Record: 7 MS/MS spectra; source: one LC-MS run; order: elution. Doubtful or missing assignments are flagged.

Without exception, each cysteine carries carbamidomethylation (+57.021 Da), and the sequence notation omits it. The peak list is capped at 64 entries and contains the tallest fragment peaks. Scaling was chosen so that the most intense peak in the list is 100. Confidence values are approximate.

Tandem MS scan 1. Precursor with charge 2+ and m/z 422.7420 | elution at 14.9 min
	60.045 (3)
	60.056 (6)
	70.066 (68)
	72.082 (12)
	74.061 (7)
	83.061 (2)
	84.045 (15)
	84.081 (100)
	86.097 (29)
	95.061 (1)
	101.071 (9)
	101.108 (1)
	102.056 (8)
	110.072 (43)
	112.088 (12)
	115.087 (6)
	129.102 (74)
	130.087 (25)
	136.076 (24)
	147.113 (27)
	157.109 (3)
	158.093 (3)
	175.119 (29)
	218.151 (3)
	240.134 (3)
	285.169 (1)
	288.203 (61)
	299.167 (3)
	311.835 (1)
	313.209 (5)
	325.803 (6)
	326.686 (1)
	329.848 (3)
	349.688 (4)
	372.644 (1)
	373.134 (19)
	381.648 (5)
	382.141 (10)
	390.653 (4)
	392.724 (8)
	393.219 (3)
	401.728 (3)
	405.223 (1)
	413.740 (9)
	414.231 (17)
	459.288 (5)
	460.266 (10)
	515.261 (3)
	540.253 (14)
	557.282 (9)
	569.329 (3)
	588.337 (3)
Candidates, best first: unassigned

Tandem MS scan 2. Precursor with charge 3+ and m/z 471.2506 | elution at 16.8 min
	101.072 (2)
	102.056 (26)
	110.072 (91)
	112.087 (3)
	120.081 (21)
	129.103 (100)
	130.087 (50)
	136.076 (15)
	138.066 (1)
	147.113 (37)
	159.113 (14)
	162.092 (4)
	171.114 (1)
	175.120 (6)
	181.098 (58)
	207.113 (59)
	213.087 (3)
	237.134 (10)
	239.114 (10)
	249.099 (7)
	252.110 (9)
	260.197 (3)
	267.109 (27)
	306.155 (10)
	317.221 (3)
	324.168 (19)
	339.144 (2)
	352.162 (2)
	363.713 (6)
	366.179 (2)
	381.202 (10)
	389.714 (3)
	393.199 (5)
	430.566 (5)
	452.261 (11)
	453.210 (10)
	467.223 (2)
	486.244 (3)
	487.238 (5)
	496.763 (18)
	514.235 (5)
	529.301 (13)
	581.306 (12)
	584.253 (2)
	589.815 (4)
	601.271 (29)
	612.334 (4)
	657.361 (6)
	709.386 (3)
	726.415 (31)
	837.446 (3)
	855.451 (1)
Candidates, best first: no peptide assigned

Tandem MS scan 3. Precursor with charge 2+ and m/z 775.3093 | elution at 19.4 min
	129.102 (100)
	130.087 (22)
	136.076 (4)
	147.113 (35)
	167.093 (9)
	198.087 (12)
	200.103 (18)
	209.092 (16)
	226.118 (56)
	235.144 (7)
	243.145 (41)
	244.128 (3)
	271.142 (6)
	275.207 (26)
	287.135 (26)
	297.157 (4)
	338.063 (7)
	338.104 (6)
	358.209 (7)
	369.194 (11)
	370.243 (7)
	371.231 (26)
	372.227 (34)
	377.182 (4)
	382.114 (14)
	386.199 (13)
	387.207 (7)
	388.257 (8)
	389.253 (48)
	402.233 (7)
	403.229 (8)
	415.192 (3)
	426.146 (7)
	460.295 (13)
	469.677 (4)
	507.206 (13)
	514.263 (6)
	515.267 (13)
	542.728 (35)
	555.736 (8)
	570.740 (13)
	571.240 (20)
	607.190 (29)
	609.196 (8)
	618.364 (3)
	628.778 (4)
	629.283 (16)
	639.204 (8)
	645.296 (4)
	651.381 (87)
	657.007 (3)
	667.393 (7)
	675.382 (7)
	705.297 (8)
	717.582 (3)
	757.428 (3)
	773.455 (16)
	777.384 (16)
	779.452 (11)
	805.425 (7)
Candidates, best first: no peptide assigned

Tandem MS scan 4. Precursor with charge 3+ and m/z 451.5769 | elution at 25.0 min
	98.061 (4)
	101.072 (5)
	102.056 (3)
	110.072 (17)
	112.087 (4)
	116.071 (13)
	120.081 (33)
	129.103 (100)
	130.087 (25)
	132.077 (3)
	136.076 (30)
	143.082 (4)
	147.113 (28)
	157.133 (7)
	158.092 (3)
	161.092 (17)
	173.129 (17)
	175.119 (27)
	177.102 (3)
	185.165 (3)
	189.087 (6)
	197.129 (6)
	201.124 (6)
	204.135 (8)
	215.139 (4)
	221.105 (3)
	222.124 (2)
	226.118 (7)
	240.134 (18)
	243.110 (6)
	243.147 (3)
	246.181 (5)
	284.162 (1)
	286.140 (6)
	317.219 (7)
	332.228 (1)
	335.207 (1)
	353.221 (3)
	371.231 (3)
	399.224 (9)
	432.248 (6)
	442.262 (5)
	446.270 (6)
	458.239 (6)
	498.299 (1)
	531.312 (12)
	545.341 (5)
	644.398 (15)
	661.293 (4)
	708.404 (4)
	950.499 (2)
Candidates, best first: no peptide assigned

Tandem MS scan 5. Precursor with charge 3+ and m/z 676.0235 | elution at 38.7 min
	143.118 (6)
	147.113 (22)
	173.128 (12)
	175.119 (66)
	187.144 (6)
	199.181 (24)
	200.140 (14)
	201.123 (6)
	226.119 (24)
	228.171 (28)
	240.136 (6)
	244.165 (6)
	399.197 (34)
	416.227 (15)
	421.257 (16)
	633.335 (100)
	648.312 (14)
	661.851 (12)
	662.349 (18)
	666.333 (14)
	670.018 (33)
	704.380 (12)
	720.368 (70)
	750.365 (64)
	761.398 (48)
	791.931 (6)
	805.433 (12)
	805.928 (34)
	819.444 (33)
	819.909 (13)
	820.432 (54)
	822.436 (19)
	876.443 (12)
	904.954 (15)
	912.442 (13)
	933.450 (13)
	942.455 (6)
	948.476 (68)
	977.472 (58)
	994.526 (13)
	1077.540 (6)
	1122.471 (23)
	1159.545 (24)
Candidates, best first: no peptide assigned

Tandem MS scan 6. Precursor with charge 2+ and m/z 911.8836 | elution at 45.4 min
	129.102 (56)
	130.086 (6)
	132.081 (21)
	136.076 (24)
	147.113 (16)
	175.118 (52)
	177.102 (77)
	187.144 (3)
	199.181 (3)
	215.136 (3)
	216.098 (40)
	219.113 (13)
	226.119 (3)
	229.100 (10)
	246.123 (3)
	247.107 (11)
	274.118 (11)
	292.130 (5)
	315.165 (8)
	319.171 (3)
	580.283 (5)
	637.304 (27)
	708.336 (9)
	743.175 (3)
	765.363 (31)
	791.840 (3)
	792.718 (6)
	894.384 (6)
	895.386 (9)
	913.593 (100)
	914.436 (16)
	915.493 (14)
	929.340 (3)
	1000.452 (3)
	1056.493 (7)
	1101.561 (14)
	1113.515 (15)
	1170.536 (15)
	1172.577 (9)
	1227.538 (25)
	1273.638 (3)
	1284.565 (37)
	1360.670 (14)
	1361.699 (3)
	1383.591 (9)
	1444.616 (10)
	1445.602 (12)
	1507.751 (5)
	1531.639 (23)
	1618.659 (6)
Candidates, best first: unknown

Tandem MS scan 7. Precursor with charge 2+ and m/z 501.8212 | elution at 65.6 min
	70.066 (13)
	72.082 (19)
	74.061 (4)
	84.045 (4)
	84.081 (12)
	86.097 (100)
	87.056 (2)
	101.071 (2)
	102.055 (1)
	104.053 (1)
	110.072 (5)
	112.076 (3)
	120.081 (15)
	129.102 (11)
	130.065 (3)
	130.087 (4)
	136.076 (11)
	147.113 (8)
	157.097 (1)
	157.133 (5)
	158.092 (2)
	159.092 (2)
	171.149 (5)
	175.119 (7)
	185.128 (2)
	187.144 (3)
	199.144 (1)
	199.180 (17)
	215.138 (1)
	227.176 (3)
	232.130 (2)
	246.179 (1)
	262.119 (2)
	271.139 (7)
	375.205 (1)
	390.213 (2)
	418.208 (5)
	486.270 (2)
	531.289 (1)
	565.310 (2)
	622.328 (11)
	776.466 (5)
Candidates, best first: unassigned

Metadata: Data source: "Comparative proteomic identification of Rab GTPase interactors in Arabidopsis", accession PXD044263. Taxon: Arabidopsis thaliana. Sample conditions: strain: Col-0; material: roots; treatment: naphthyl acetic acid; dose: 5 µM; time: 3 days after treatment (17 days growth); medium: 0.3x Murashige and Skoog, 1% sucrose, liquid; extract: anti-GFP co-immunoprecipitation of crosslinked microsomes. The peptides come from proteins digested with trypsin. Data were collected on Q Exactive.